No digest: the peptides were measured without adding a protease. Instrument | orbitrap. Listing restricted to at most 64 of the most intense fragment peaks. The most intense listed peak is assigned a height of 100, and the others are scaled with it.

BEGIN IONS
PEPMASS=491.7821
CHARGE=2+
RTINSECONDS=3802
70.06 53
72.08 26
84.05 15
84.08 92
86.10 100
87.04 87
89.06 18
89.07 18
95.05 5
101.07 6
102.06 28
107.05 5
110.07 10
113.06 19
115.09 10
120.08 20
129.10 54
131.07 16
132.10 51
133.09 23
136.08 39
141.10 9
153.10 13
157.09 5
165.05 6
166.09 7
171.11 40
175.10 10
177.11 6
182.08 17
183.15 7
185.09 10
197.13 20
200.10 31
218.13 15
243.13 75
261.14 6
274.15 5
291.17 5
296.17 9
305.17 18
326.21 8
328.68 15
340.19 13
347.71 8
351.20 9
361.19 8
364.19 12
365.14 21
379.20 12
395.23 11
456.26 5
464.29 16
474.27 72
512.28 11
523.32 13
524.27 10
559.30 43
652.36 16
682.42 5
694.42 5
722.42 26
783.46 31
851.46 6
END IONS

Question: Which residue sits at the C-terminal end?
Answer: That is leucine or isoleucine (L/I).

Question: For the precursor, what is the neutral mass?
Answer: 981.550 Da, where the mass equals 2 times (m/z − 1.00728).

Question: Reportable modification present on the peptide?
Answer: None.

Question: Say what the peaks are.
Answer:
| m/z | ion |
|---|---|
| 132.10 | y1 +L |
| 261.14 | y2 +E |
| 783.46 | y7 |
| 456.26 | y8++ +Q |
| 200.10 | b2 +AQ |
| 512.28 | b5 +KPS |
| 305.17 | b6++ +P |
| 722.42 | b7 +L |
| 851.46 | b8 +E |
| 243.13 | y2-H2O |
| 296.17 | b6-H2O++ |
| 694.42 | a7 |
| 340.19 | int. PLE |
| 395.23 | int. PSPL |
| 524.27 | int. PSPLE |
| 70.06 | Imm-P |
| 84.05 | Imm-E-H2O |
| 84.08 | Imm-K-NH3 |
| 86.10 | Imm-L/I |
| 101.07 | Imm-Q |
| 102.06 | Imm-E |

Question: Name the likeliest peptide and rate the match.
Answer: AQKPSPLEL
ID confidence: 98%
Alternative assignments: none

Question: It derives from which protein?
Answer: Putative monooxygenase p33MONOX (KIAA1191, Q96A73), residues 247 to 255.

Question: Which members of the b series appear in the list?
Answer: b2, b5, b6, b7 and b8.

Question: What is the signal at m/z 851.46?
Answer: It is b8 at m/z 851.46: the first 8 residues (AQKPSPLE), charge 1+.